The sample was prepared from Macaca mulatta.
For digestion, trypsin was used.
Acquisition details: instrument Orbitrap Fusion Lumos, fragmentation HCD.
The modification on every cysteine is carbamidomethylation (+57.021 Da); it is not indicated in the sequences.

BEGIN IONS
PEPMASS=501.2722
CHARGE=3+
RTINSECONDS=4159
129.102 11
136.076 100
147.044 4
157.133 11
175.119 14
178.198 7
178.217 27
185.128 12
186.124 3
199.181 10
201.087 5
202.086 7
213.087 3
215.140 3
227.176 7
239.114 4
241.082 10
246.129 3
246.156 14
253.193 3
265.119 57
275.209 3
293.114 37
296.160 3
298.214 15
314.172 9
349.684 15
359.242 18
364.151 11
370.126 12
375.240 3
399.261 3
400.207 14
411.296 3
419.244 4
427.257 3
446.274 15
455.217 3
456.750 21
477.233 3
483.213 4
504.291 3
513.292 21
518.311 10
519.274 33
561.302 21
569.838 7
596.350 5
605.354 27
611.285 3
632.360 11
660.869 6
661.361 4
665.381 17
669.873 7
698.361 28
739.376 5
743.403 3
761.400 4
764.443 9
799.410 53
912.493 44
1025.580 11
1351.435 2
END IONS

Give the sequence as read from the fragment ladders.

The 3+ precursor at m/z 501.2722 corresponds to a neutral mass of 1500.795 Da.

y series, read from the C-terminus, beginning at water plus a proton (19.018):
y1 175.119: +156.101 = R
y3 375.240: +200.121 = possibly L/I + S, or T + V
y4 446.274: +71.034 = A
y5 561.302: +115.028 = D
y6 698.361: +137.059 = H
y7 799.410: +101.049 = T
y8 912.493: +113.083 = L/I
y9 1025.580: +113.087 = L/I
End of the y ladder to MH+: 476.22 = a gap, not read here

b series | from N-terminus | start H+ (1.007):
b2 293.114: +292.107 = possibly E + Y
b3 364.151: +71.037 = A
b4 477.233: +113.082 = L/I

Partial sequence: [gap 292.107]ALLLTHDA[gap 200.121]R. Leu and Ile weigh the same, so both are written L.

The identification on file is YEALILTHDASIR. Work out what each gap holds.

Gap 292.107 -> YE (292.106)
Gap 200.121 -> SI (200.116)
Calculated mass 1500.794 Da; observed 1500.795 Da.

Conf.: confident
Marked peaks:
* 136.076 = Y immonium
* 265.119 = a2
* 799.410 = y7
* 912.493 = y8
* 293.114 = b2
* 698.361 = y6
* 605.354 = y11(2+)
* 513.292 = y9(2+)
* 456.750 = y8(2+)
* 561.302 = y5
* 349.684 = y6(2+)
* 298.214 = internal-ALI
* 446.274 = y4
* 175.119 = y1
* 400.207 = y7(2+)
* 185.128 = internal-AL
* 157.133 = internal-AL-28
* 1025.580 = y9
* 364.151 = b3
* 199.181 = internal-LI-28
* 314.172 = internal-EAL
* 569.838 = y10(2+)
* 227.176 = internal-LI
* 669.873 = y12(2+)
* 660.869 = y12-18(2+)
* 201.087 = internal-EA
* 596.350 = y11-18(2+)
* 239.114 = internal-TH
* 661.361 = y12-17(2+)
* 504.291 = y9-18(2+)
* 296.160 = internal-EAL-18
* 215.140 = internal-LT
* 477.233 = b4
* 375.240 = y3
* 427.257 = internal-EALI
* 411.296 = internal-ALIL